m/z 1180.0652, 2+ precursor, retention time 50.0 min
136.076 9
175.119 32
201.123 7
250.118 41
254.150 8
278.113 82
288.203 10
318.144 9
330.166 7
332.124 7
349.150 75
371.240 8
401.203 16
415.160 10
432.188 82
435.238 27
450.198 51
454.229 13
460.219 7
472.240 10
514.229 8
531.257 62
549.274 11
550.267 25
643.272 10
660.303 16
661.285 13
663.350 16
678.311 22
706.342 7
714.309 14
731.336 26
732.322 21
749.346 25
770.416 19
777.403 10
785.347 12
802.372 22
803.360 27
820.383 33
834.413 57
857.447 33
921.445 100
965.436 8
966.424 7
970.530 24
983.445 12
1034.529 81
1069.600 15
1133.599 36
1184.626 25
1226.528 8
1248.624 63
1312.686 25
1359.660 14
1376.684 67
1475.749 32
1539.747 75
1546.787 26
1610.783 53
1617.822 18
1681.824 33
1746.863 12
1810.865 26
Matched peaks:
175.12 → y1 +R
288.20 → y2 +I
435.24 → y3 +M(+15.99)
550.27 → y4 +D
663.35 → y5 +L
834.41 → y7 +GN
921.45 → y8 +S
1034.53 → y9 +L
1133.60 → y10 +V
1248.62 → y11 +D
1376.68 → y12 +Q
1539.75 → y13 +Y
1610.78 → y14 +A
1681.82 → y15 +A
1810.87 → y16 +E
278.11 → b2 +NY
349.15 → b3 +A
450.20 → b4 +T
678.31 → b6 +VE
749.35 → b7 +A
820.38 → b8 +A
983.45 → b9 +Y
1226.53 → b11 +QD
371.24 → y3-CH4SO
770.42 → y7-CH4SO
857.45 → y8-CH4SO
970.53 → y9-CH4SO
1069.60 → y10-CH4SO
1184.63 → y11-CH4SO
1312.69 → y12-CH4SO
1359.66 → y12-NH3
1475.75 → y13-CH4SO
1546.79 → y14-CH4SO
1617.82 → y15-CH4SO
1746.86 → y16-CH4SO
332.12 → b3-NH3
432.19 → b4-H2O
531.26 → b5-H2O
660.30 → b6-H2O
661.29 → b6-NH3
731.34 → b7-H2O
732.32 → b7-NH3
802.37 → b8-H2O
803.36 → b8-NH3
965.44 → b9-H2O
966.42 → b9-NH3
250.12 → a2
201.12 → internal-TV
330.17 → internal-TVE
401.20 → internal-ATVE
136.08 → immonium Y
Call: NYATVEAAYQDVLSGNLDM(+15.99)IR (confident)
Modified residues: oxidation on M19 | Molecular formula: C101H159N27O36S | Monoisotopic mass: 2358.1162 Da | Precursor error: -0.1 ppm | Share of listed intensity explained: 93% | Bonds covered: 18 of 20 | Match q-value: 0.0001 | Neutral mass: 2358.116 Da | Order not shown by the fragments: N1-Y2, G15-N16

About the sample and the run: Protein cleavage by trypsin. The measurements used Orbitrap Exploris 480 as the mass spectrometer and HCD for fragmentation.